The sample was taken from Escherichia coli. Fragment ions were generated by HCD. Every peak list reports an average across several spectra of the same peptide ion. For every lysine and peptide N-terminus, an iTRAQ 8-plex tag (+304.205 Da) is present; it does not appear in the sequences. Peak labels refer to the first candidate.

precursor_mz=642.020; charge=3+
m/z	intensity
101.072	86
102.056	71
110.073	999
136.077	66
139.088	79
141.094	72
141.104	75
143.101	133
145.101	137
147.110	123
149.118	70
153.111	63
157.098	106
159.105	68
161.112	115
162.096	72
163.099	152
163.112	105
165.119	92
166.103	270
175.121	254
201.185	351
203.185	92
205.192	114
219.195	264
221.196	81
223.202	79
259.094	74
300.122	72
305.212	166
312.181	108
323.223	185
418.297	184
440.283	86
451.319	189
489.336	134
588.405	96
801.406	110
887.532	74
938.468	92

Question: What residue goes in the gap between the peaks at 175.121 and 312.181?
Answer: The peaks are 137.060 apart, matching histidine (H) with residue mass 137.059.

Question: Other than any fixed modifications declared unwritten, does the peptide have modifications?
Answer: The answer is no.

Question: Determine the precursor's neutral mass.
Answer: Evaluating 3 × (m/z − 1.00728) gives 1923.038 Da.

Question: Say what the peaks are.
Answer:
mz,ion
102.06,Imm-E
110.07,Imm-H
175.12,y1
305.21,tag ion
312.18,y2
418.30,b1
489.34,b2
588.41,b3
801.41,y6
887.53,b6
938.47,y7

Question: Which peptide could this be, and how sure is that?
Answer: {"LAVANNVHNFVEHR": "confident, 99%"}

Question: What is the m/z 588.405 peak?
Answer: That's b3 at m/z 588.405, in other words the first 3 residues (LAV), charge 1+.

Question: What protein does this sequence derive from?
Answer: Lipoprotein NlpI (nlpI, P0AFB1), residues 259 to 272.

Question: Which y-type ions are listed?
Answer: y1, y2, y6 and y7.